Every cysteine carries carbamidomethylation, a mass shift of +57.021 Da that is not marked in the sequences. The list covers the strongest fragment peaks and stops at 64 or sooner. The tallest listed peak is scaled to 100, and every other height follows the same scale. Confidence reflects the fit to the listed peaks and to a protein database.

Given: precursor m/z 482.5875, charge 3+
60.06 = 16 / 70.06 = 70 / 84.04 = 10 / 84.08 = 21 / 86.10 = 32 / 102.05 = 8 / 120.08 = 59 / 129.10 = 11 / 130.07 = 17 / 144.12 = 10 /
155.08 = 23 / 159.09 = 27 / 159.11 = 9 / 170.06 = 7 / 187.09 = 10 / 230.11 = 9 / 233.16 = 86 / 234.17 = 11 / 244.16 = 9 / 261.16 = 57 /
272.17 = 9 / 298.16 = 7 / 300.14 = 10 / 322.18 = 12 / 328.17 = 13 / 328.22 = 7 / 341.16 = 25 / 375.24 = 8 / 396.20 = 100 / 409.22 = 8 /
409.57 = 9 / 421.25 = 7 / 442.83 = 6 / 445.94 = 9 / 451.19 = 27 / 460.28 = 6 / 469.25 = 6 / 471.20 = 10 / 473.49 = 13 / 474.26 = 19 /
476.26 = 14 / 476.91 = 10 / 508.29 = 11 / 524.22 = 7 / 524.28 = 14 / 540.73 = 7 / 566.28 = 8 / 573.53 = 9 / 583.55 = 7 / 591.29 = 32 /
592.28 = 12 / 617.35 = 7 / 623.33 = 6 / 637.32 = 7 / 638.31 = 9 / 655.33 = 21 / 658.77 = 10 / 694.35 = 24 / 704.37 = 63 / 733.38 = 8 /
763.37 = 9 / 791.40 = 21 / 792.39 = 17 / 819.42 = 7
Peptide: KWPGWPGESVFR
Conf.: 90%
Mass error: +10.7 ppm | Explained intensity: 40% | Bond coverage: 7 of 11 | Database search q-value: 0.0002 | Protein: Poly(RC)-binding protein 1 (L484_024555, W9RHP7) | Residues the ladder does not order: K1-W2, P3-G4, V10-R12
Fragment assignments: 70.06 [immonium P] | 84.04 [immonium E-H2O] | 84.08 [immonium K-NH3] | 102.05 [immonium E] | 120.08 [immonium F] | 159.09 [immonium W] | 298.16 [b2-NH3+] | 328.17 [b5++] | 341.16 [internal WPG] | 396.20 [y7++] | 421.25 [y3+] | 469.25 [b4+] | 476.91 [p-NH3+++] | 508.29 [y4+] | 566.28 [y10++] | 637.32 [y5+] | 638.31 [b5-NH3+] | 655.33 [b5+] | 694.35 [y6+] | 791.40 [y7+]

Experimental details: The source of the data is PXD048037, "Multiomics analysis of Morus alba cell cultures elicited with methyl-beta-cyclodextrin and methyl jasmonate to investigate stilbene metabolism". The sample was prepared from Morus alba. Experimental condition: material: suspension culture cells; extract: total protein, phenol extraction, tryptic digest. The sample was digested using trypsin. MS/MS on 6550 iFunnel Q-TOF LC/MS, fragmentation by CID.